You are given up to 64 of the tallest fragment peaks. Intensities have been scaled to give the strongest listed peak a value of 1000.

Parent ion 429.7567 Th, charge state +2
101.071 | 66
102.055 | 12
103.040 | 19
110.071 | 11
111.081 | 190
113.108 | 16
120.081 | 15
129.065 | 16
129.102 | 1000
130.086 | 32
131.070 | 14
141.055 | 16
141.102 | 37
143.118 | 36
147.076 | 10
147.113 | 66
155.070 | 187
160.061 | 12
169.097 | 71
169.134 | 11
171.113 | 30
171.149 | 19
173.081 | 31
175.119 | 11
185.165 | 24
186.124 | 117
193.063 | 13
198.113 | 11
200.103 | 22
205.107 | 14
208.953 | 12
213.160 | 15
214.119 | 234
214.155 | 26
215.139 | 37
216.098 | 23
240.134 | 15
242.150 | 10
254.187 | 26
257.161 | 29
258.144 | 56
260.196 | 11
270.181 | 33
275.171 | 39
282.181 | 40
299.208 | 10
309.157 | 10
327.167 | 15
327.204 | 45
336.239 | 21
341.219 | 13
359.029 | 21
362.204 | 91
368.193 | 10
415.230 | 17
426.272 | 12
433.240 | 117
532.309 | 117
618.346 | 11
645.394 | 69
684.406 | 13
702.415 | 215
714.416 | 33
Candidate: (+57.02)-VGLVASQK, high, 85%; alternatively something else, very low, 15%
PTMs: carbamidomethylation on the N-terminus; Formula: C37H67N11O12; Theoretical neutral mass: 857.4971 Da; Share of listed intensity explained: 70%; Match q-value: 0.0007; Observed mass: 857.499 Da; Residues whose order the peaks leave open: none
Fragment annotation: 147.113 y1, 275.171 y2, 362.204 y3, 433.240 y4, 532.309 y5, 645.394 y6, 702.415 y7, 214.119 b2, 327.204 b3, 426.272 b4, 130.086 y1-17, 257.161 y2-18, 258.144 y2-17, 415.230 y4-18, 684.406 y7-18, 129.102 a1, 186.124 a2, 299.208 a3, 143.118 internal-GL-28, 171.113 internal-GL, 185.165 internal-LV-28, 213.160 internal-LV, 216.098 internal-SQ, 270.181 internal-GLV, 341.219 internal-GLVA, 101.071 Q immonium

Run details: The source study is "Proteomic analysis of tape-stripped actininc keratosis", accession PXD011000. organism=Homo sapiens. Recorded for this sample: material: skin stratum corneum (tape strip); clinical group: normal skin. Proteolysis was carried out with trypsin. The instrument was Q Exactive, and the fragmentation method was HCD.